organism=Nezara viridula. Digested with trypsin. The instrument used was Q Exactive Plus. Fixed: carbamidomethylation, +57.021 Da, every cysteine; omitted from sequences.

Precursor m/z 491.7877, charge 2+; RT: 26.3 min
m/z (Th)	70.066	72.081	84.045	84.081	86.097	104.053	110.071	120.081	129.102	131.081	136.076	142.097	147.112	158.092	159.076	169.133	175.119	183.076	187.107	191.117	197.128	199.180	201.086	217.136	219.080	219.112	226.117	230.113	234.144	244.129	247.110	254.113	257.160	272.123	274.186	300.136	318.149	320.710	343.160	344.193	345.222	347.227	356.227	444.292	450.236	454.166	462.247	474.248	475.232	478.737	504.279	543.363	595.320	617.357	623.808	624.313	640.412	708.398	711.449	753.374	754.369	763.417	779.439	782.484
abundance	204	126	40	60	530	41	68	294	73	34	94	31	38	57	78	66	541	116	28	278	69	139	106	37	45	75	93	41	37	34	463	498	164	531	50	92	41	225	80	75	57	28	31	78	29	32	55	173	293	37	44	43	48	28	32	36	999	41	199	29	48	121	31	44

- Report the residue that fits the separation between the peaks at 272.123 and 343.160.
  The residue mass of alanine (A) is 71.037, which matches the gap of 71.037.

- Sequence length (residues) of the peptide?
  Peptide length = 10 residues.

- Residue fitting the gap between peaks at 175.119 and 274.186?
  The distance between the peaks is 99.067, which fits the residue mass of valine (V), 99.068.

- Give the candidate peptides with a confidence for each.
  (+42.01)-ASAAPVVAVR
Confidence in the match: high, 99%

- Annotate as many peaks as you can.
  640.412,y_6
175.119,y_1
272.123,b_3
254.113,b_3-H2O
320.710,y_6(2+)
70.066,imm. P
711.449,y_7
257.160,y_2-NH3
72.081,imm. V
183.076,b_2-H2O
201.086,b_2
343.160,b_4
159.076,internal SA
444.292,y_4
197.128,internal PV
169.133,internal PV-CO
345.222,y_3
158.092,y_1-NH3
274.186,y_2
782.484,y_8
543.363,y_5
230.113,internal SAA
131.081,internal SA-CO
244.129,a_3
356.227,y_7(2+)

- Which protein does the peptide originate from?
  Eukaryotic translation initiation factor 2A (NEZAVI_LOCUS12015, A0A9P0MQE8), residues 2 to 11.

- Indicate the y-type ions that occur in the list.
  y1, y2, y3, y4, y5, y6, y7 and y8.